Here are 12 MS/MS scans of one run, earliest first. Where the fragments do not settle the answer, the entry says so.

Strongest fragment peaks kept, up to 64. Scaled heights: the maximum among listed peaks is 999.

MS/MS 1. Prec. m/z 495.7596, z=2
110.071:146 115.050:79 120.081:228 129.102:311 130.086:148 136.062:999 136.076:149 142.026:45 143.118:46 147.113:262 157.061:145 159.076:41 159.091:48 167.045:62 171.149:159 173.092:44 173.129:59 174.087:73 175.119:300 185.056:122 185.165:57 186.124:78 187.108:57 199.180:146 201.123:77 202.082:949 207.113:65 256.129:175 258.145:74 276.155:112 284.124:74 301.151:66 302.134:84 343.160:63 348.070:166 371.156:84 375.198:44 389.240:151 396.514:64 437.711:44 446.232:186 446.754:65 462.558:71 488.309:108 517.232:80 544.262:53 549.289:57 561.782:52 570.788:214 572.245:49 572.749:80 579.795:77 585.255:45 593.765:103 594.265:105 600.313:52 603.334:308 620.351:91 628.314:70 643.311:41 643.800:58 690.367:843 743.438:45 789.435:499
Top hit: SNVSDVLEK
Confidence: 0.99
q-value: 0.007
Source protein: Copper transport outer membrane porin OprC (oprC, G3XD89)
Protein's organism: Pseudomonas aeruginosa
Order not fixed by the main ion series: S1-N2
Assignments:
mz,ion
202.082,b2
690.367,y6
789.435,y7
129.102,y1-H2O
603.334,y5
147.113,y1
389.240,y3
130.086,y1-NH3
185.056,b2-NH3
276.155,y2
488.309,y4
302.134,int(VSD)
371.156,b4-NH3
284.124,b3-NH3
258.145,y2-H2O
174.087,a2
301.151,b3
187.108,int(VS)
585.255,b6-NH3

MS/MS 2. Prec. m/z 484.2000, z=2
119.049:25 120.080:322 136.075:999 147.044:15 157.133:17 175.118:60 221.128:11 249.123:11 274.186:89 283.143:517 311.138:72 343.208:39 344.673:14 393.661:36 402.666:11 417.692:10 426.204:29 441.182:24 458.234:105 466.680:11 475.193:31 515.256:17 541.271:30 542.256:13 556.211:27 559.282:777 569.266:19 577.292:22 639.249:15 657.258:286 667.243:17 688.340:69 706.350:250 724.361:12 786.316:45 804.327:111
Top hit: YFTDS[+79.9663]VR
Confidence: 0.99
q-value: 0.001
Source protein: Outer membrane porin F (oprF, P13794)
Protein's organism: Pseudomonas aeruginosa
Order not fixed by the main ion series: none
Assignments:
mz,ion
136.075,imm(Y)
559.282,y5-H3PO4
283.143,a2
120.080,imm(F)
657.258,y5
706.350,y6-H3PO4
804.327,y6
458.234,y4-H3PO4
274.186,y2
311.138,b2
175.118,y1
786.316,y6-H2O
343.208,y3-H3PO4
393.661,y6-H2O^2
475.193,prec-H2O^2
556.211,y4
441.182,y3
639.249,y5-H2O
402.666,y6^2
221.128,int(FT-CO)
249.123,int(FT)

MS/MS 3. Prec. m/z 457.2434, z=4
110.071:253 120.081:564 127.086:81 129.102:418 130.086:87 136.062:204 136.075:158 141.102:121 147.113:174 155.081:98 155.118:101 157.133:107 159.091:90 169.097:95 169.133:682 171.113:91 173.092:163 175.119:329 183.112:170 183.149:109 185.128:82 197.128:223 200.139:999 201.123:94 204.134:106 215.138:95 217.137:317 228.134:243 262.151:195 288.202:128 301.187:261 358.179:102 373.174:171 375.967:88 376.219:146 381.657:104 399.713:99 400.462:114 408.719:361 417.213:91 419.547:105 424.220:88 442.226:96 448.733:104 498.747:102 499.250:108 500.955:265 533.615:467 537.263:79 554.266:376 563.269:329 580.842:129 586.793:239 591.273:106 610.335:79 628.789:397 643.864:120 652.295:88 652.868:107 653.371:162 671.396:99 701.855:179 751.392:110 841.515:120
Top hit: NIPVGST[+79.9663]VHGIELKPGK
Confidence: 0.90
Other contenders: NIPVGS[+79.9663]TVHGIELKPGK (0.10)
Source protein: Large ribosomal subunit protein uL2 (rplB, Q9HWD8)
Protein's organism: Pseudomonas aeruginosa
Order not fixed by the main ion series: N1-I2, G5-H9, G10-K14
Assignments (first sequence):
mz,ion
200.139,a2
533.615,y15^3
129.102,y1-H2O
301.187,y3
110.071,imm(H)
228.134,b2
701.855,y13^2
147.113,y1
653.371,y13-H3PO4^2+i
580.842,y11-H3PO4^2
841.515,y8
400.462,y15^4
751.392,y14^2
652.868,y13-H3PO4^2
204.134,y2
130.086,y1-NH3

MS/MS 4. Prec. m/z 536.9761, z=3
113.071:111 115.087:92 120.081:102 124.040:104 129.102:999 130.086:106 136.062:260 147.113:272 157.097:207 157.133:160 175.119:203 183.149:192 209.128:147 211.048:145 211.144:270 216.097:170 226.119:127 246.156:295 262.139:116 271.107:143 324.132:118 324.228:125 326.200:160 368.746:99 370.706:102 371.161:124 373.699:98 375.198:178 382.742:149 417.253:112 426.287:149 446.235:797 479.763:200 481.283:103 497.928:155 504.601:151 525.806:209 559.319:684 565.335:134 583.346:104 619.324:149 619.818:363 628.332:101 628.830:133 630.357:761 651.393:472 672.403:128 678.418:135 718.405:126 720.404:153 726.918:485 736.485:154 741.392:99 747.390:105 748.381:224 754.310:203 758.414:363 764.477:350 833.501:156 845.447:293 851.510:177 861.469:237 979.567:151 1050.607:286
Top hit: GVLRPQISQAIAEAR
Confidence: 0.99
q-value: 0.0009
Source protein: Transcription elongation factor GreA (greA, Q9HV46)
Protein's organism: Pseudomonas aeruginosa
Order not fixed by the main ion series: G1-V2, L3-R4, P5-Q6
Assignments:
mz,ion
129.102,a2
446.235,y4
630.357,y6
559.319,y5
726.918,y13^2
651.393,b6
758.414,y7
764.477,b7
246.156,y2
845.447,y8
1050.607,b10
525.806,b10^2
157.097,b2
175.119,y1
375.198,y3
851.510,b8
216.097,int(SQ)
326.200,b6^2
833.501,b8-H2O
736.485,a7
979.567,b9
426.287,b4
382.742,b7^2
226.119,int(PQ)
718.405,y13-NH3^2
417.253,b8-H2O^2
481.283,b9-H2O^2
370.706,y7-H2O^2
741.392,y7-NH3

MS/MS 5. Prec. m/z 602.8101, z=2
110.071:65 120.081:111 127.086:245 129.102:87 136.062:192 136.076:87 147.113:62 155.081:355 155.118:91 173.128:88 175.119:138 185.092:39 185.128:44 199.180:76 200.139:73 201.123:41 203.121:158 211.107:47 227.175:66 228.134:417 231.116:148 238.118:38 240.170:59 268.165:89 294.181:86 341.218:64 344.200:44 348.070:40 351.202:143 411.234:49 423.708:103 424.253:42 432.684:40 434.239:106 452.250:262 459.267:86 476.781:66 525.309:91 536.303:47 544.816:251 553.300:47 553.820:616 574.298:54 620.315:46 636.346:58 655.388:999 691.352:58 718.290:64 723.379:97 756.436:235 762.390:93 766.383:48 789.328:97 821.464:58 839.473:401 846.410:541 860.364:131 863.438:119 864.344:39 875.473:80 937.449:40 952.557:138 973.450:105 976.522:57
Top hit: GPLT[+79.9663]TPVGGGIR
Confidence: 0.98
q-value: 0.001
Source protein: Isocitrate dehydrogenase [NADP] (icd, Q02NB5)
Protein's organism: Pseudomonas aeruginosa
Order not fixed by the main ion series: P6-V7, G8-I11
Assignments:
mz,ion
655.388,y7
553.820,prec-H3PO4^2
228.134,int(GGI)
839.473,y9-H3PO4
155.081,b2
452.250,b5-H3PO4
127.086,a2
756.436,y8
351.202,b4-H3PO4
952.557,y10-H3PO4
175.119,y1
525.309,y11-H3PO4^2
268.165,b3
459.267,y5
476.781,y10-H3PO4^2
240.170,a3
574.298,y11^2
937.449,y9

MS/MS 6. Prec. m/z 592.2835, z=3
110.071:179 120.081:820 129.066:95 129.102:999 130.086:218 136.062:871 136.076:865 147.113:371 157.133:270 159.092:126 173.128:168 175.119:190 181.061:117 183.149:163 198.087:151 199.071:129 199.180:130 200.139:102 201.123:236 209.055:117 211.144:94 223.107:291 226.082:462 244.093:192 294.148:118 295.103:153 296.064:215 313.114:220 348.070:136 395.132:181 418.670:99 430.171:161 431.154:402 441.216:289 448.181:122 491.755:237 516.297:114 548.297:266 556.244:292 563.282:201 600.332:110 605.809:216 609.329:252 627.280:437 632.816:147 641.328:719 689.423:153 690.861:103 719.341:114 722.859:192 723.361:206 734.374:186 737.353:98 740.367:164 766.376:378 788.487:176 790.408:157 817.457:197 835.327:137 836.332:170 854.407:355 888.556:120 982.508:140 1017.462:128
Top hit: ENSYADIKNLADFM[+15.9949]K
Confidence: 0.99
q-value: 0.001
Source protein: Outer membrane porin F (oprF, P13794)
Protein's organism: Pseudomonas aeruginosa
Order not fixed by the main ion series: E1-N2
Assignments:
mz,ion
129.102,y1-H2O
136.076,imm(Y)
120.081,imm(F)
641.328,y11^2
226.082,b2-H2O
627.280,y5
766.376,y13^2
147.113,y1
854.407,y7
556.244,y4
441.216,y3
548.297,y9^2
609.329,y11-CH4SO^2
491.755,y8^2
313.114,b3-H2O
130.086,y1-NH3
605.809,y10^2
723.361,y12^2+i
563.282,y5-CH4SO
244.093,b2
722.859,y12^2
734.374,y13-CH4SO^2
740.367,y6
790.408,y7-CH4SO
632.816,y11-NH3^2
982.508,y8
1017.462,b9-H2O
294.148,y2
516.297,y9-CH4SO^2
690.861,y12-CH4SO^2

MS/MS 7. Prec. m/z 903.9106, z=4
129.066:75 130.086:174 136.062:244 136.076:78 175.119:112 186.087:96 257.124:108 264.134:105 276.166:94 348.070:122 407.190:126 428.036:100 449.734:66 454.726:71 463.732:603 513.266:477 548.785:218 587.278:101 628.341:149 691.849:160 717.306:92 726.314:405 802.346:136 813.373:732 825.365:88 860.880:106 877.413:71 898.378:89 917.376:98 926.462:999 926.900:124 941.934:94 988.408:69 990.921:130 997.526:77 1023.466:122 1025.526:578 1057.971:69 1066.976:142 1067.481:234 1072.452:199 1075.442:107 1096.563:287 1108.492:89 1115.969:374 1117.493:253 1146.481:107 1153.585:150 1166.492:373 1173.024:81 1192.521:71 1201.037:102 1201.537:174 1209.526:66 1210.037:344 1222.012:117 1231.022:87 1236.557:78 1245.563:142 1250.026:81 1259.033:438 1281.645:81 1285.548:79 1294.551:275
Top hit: LRDDSPELVAGQTSYEMATVEHEEAQPVSS[+79.9663]TR
Confidence: 0.50
Other contenders: LRDDSPELVAGQTSYEMATVEHEEAQPVS[+79.9663]STR (0.40); LRDDSPELVAGQTSYEMATVEHEEAQPVSST[+79.9663]R (0.05)
Source protein: Ribonuclease E (rne, Q9HZM8)
Protein's organism: Pseudomonas aeruginosa
Assignments (first sequence):
mz,ion
926.462,b8
813.373,b7
463.732,b8^2
1025.526,b9
513.266,b9^2
1259.033,y22^2
726.314,y6
1115.969,y19^2
1166.492,y20^2
1210.037,y22-H3PO4^2
1096.563,b10
1294.551,y23^2
1067.481,y19-H3PO4^2+i
548.785,b10^2
1072.452,y18^2
691.849,b13^2
1153.585,b11
628.341,y6-H3PO4
1066.976,y19-H3PO4^2
1245.563,y23-H3PO4^2
990.921,y17^2
407.190,b7^2
1023.466,y18-H3PO4^2
1222.012,y21-NH3^2
175.119,y1
257.124,int(AGQ)
860.880,y15^2
587.278,b5
186.087,int(GQ)
276.166,y2
941.934,y17-H3PO4^2
825.365,y14^2
1281.645,b12
1250.026,y22-H2O^2
1285.548,y23-H2O^2
136.076,imm(Y)
997.526,a9
129.066,int(AG)
877.413,y16-H3PO4^2
454.726,b8-H2O^2

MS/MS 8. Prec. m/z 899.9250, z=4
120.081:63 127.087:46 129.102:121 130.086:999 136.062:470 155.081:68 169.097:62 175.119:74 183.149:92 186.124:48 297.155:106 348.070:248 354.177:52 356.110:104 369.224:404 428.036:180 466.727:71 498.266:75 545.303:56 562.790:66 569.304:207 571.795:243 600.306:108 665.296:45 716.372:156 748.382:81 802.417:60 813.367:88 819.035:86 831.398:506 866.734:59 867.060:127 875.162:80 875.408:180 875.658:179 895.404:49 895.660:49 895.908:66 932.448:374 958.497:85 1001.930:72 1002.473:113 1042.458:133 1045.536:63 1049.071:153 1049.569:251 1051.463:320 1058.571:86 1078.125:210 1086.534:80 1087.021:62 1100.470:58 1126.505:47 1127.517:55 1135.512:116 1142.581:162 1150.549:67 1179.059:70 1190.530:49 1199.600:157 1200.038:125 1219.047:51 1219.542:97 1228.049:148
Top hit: EYHEDEKT[+79.9663]VLLDHQGQVPAQGPLTDFAEPPR
Confidence: 0.90
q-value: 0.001
Source protein: Type IV / VI secretion system DotU domain-containing protein (PA1668, Q9I357)
Protein's organism: Pseudomonas aeruginosa
Order not fixed by the main ion series: E1-Q16, P18-A19
Assignments:
mz,ion
831.398,y7
369.224,y3
932.448,y8
1051.463,b17^2
571.795,y10^2
569.304,y5
1142.581,y10
1199.600,y11
716.372,y6
1228.049,b21^2
1042.458,b17-H2O^2
1135.512,b19^2
1002.473,b17-H3PO4^2
600.306,y11^2
297.155,int(PAQ)
1219.542,b21-NH3^2
819.035,b21^3
748.382,y14^2
498.266,y4
175.119,y1
1001.930,b16^2
466.727,y8^2
1179.059,b21-H3PO4^2
155.081,int(GP)
1150.549,b20-H3PO4^2
895.908,prec-NH3^4+i
562.790,y10-H2O^2
120.081,imm(F)
1045.536,y9
169.097,int(PA)
354.177,int(PAQG)
1219.047,b21-H2O^2
895.660,prec-NH3^4
1190.530,b20-H2O^2
1126.505,b19-H2O^2
127.087,int(GP-CO)

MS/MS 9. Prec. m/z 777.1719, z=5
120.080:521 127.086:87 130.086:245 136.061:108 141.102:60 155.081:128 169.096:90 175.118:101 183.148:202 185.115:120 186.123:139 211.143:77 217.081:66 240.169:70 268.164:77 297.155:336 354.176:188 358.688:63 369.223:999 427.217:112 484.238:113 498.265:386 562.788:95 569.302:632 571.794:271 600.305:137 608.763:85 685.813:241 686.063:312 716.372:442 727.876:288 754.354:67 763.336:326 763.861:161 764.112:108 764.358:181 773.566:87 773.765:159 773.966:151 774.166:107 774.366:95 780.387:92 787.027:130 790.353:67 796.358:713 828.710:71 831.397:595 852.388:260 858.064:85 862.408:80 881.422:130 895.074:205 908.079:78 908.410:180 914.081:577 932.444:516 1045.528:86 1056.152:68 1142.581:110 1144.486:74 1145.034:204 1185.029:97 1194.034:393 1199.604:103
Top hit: EREYHEDEKT[+79.9663]VLLDHQGQVPAQGPLTDFAEPPR
Confidence: 0.80
Other contenders: EREY[+79.9663]HEDEKTVLLDHQGQVPAQGPLTDFAEPPR (0.10)
Source protein: Type IV / VI secretion system DotU domain-containing protein (PA1668, Q9I357)
Protein's organism: Pseudomonas aeruginosa
Assignments (first sequence):
mz,ion
369.223,y3
796.358,b19^3
569.302,y5
831.397,y7
914.081,b23^3
120.080,imm(F)
932.444,y8
716.372,y6
1194.034,b19^2
498.265,y4
297.155,int(PAQ)
763.336,b18^3
571.794,y10^2
852.388,b21^3
895.074,b22^3
183.148,int(PL-CO)
354.176,int(PAQG)
773.765,prec-NH3^5
773.966,prec-NH3^5+i
600.305,y11^2
155.081,int(GP)
185.115,y3^2
427.217,int(PLTD)
1142.581,y10
774.166,prec-NH3^5+2i
1199.604,y11
175.118,y1
1185.029,b19-H2O^2
562.788,y10-H2O^2
774.366,prec-NH3^5+3i
169.096,int(PA)
127.086,int(GP-CO)
773.566,prec-H2O^5
1045.528,y9
608.763,b9^2
268.164,int(VPA)
211.143,int(PL)
828.710,b20^3
1056.152,b27^3
217.081,int(TD)
358.688,y6^2
141.102,int(PA-CO)

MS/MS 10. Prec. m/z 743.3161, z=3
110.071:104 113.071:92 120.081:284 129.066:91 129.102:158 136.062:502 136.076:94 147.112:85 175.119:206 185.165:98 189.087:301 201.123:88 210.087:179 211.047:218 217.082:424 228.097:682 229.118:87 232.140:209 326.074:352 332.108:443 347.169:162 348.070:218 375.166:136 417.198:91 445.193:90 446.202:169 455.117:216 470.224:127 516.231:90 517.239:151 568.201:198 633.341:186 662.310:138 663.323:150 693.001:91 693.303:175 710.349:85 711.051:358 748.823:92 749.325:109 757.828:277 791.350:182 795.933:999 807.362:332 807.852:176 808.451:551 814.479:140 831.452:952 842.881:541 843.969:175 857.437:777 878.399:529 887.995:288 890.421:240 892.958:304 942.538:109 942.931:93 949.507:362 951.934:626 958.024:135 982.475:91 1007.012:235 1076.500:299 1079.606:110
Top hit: S[+79.9663]SAFAAVEGDHWVESLDDGR
Confidence: 0.65
Other contenders: SS[+79.9663]AFAAVEGDHWVESLDDGR (0.35)
Source protein: Acetyltransferase PA5475 (PA5475, Q9HT95)
Protein's organism: Pseudomonas aeruginosa
Assignments (first sequence):
mz,ion
228.097,b3-H3PO4
951.934,y17^2
842.881,y15^2
878.399,y16^2
326.074,b3
807.362,y14^2
1076.500,y9
120.081,imm(F)
757.828,y13^2
890.421,y8
232.140,y2
175.119,y1
791.350,y7
693.303,y12^2
446.202,b5-H3PO4
347.169,y3
517.239,b6-H3PO4
662.310,y6
375.166,b4-H3PO4
749.325,y13-H2O^2+i
110.071,imm(H)
942.931,y17-H2O^2
748.823,y13-H2O^2
445.193,int(ESLD)

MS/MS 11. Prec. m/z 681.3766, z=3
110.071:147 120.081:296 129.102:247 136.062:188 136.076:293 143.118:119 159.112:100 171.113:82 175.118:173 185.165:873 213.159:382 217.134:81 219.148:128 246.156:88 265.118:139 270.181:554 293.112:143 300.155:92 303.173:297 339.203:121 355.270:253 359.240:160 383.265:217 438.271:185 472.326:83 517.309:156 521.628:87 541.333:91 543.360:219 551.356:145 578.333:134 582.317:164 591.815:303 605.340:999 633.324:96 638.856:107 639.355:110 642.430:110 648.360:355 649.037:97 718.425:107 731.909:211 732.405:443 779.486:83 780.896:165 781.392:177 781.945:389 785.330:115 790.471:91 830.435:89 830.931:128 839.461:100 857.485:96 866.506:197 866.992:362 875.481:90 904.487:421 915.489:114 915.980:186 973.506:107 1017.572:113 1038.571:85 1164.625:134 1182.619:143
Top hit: LVGLVSVLGS[+79.9663]GNSHVAILAR
Confidence: 0.70
Other contenders: LVGLVSVLGSGNS[+79.9663]HVAILAR (0.25)
Source protein: phosphoenolpyruvate--protein phosphotransferase (ptsP, G3XD36)
Protein's organism: Pseudomonas aeruginosa
Assignments (first sequence):
mz,ion
185.165,a2
270.181,b3
213.159,b2
355.270,a4
543.360,y5
383.265,b4
731.909,y15-H3PO4^2
781.392,y15^2+i
175.118,y1
780.896,y15^2
582.317,y12-H3PO4^2
359.240,y3
110.071,imm(H)
551.356,b6-H2O
830.931,y16^2+i
915.489,y18^2
642.430,y6
639.355,y13-H3PO4^2+i
638.856,y13-H3PO4^2
830.435,y16^2
246.156,y2
472.326,y4
779.486,y7

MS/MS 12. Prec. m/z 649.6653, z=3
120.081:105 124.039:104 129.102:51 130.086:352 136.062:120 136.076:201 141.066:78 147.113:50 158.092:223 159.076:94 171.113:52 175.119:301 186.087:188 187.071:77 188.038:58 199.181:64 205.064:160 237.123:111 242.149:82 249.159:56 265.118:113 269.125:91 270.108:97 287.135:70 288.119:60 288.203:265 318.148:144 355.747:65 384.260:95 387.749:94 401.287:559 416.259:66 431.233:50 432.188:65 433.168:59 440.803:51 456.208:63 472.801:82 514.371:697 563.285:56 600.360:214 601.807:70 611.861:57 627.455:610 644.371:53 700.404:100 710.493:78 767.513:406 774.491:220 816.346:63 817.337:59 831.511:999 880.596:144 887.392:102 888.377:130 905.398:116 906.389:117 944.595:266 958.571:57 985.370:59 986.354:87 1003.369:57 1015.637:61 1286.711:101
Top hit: NATYLDS[+79.9663]SALGM[+15.9949]LLLLR
Confidence: 0.75
Other contenders: NATYLDSS[+79.9663]ALGM[+15.9949]LLLLR (0.20)
Source protein: STAS-domain containing protein PA14_20770 (PA14_20770, Q02QI1)
Protein's organism: Pseudomonas aeruginosa
Assignments (first sequence):
mz,ion
831.511,y7
514.371,y4
627.455,y5
401.287,y3
767.513,y7-CH4SO
175.119,y1
944.595,y8
288.203,y2
158.092,a2
774.491,y6
136.076,imm(Y)
186.087,b2
205.064,int(GM[+15.9949])
880.596,y8-CH4SO
318.148,int(LGM[+15.9949])
905.398,b9-H3PO4
265.118,int(TY)
237.123,int(TY-CO)
1286.711,y12-H3PO4
700.404,y13-H3PO4^2
270.108,b3-NH3
384.260,y3-NH3
159.076,int(SA)
387.749,y6^2
269.125,b3-H2O
986.354,b9-NH3
242.149,int(ALG)
472.801,y8^2
710.493,y6-CH4SO
141.066,int(SA-H2O)
287.135,b3
416.259,y7^2
432.188,b4-H2O
355.747,y6-CH4SO^2
1015.637,y9
433.168,b4-NH3
985.370,b9-H2O
1003.369,b9
563.285,b5
171.113,int(LG)
440.803,y8-CH4SO^2
431.233,int(LGM[+15.9949]L)

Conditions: The specimen is from Pseudomonas aeruginosa PAO1. Recorded for this sample: strain: PAO1; genotype: overexpression of pfkA-pfkB-pfpC (KKP) from pHERD20T; treatment: L-arabinose induction; medium: LB with ampicillin. Protein cleavage by trypsin. Setup: Q Exactive HF, HCD.